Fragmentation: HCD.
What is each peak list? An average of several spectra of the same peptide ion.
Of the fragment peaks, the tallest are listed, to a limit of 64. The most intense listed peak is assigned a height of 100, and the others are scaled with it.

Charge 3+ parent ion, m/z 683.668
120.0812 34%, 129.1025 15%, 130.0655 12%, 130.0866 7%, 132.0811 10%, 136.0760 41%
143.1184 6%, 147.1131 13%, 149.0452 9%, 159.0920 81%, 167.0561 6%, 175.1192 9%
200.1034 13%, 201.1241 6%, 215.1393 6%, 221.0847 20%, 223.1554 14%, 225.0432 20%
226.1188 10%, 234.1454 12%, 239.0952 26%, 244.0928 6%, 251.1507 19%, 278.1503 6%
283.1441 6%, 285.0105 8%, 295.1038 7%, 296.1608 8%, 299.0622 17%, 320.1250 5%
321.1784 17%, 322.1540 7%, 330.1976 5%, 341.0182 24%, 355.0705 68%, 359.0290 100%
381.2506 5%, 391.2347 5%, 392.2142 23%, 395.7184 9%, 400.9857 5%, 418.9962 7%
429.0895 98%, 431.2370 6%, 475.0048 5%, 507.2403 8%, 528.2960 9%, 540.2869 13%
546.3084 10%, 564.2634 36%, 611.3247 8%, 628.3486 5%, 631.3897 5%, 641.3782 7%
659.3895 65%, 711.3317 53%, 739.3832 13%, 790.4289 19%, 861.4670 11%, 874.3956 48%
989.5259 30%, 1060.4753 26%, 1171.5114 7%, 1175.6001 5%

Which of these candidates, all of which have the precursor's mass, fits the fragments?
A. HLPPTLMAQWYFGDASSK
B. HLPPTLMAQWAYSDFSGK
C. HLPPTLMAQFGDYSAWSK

It's A: HLPPTLMAQWYFGDASSK. In terms of matched b and y ions, the counts are 19 for A, 13 for B and 12 for C.

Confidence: 0.99
Explained peaks: 120.0812 imm(F); 129.1025 y1-H2O; 130.0866 y1-NH3; 136.0760 imm(Y); 147.1131 y1; 159.0920 imm(W); 200.1034 internal AQ; 215.1393 internal TL; 223.1554 a2; 234.1454 y2; 244.0928 internal GDA; 251.1507 b2; 278.1503 internal PPT-H2O; 296.1608 internal PPT; 320.1250 internal FGD; 321.1784 y3; 330.1976 b6^2+; 392.2142 y4; 395.7184 b7^2+; 431.2370 b8^2+; 507.2403 y5; 528.2960 b5-H2O; 540.2869 internal PPTLM; 546.3084 b5; 564.2634 y6; 611.3247 internal PPTLMA; 631.3897 a6; 641.3782 b6-H2O; 659.3895 b6; 711.3317 y7; 790.4289 b7; 861.4670 b8; 874.3956 y8; 989.5259 b9; 1060.4753 y9; 1171.5114 y10-NH3; 1175.6001 b10